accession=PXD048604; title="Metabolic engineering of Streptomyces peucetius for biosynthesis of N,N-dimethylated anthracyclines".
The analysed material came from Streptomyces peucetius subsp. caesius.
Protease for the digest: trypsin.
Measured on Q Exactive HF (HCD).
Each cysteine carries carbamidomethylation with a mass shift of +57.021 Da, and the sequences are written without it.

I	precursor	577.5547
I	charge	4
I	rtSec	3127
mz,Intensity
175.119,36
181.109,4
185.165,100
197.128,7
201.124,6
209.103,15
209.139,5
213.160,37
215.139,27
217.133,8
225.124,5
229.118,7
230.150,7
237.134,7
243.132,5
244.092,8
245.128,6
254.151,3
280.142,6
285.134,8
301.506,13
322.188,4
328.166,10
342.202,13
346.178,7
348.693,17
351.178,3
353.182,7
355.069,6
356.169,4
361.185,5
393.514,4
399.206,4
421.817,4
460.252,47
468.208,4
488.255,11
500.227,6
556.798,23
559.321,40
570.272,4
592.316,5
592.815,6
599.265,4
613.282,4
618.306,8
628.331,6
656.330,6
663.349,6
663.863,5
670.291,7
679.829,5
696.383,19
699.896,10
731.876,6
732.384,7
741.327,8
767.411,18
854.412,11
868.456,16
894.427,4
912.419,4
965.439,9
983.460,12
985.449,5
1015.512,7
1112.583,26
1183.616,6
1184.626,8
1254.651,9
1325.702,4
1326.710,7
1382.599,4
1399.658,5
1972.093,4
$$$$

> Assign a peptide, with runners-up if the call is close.
LVELGADFHAAAPFTAHVVADR [99%]

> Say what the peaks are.
175.119 y1+; 361.185 y3+; 460.252 y4+; 559.321 y5+; 696.383 y6+; 348.693 y6++; 767.411 y7+; 868.456 y8+; 1015.512 y9+; 1112.583 y10+; 556.798 y10++; 1183.616 y11+; 592.316 y11++; 1254.651 y12+; 1325.702 y13+; 663.349 y13++; 731.876 y14++; 488.255 y14+++; 618.306 y18+++; 213.160 b2+; 342.202 b3+; 854.412 y16-NH3++; 185.165 a2+; 181.109 int(HA-CO); 201.124 int(VE-CO); 209.103 int(HA); 209.139 int(HV-CO); 215.139 int(EL-CO); 217.133 int(PF-CO); 225.124 int(EL-H2O); 229.118 int(VE); 237.134 int(HV); 243.132 int(EL); 244.092 int(GAD); 245.128 int(PF); 280.142 int(HAA); 285.134 int(FH); 328.166 int(PFT-H2O); 346.178 int(PFT); 351.178 int(HAAA); 356.169 int(FHA); 592.815 y11++ iso1; 732.384 y14++ iso1; 1184.626 y11+ iso1; 1326.710 y13+ iso1

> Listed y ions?
y1, y3, y4, y5, y6, y7, y8, y9, y10, y11, y12, y13, y14 and y18.

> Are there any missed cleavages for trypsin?
No, none.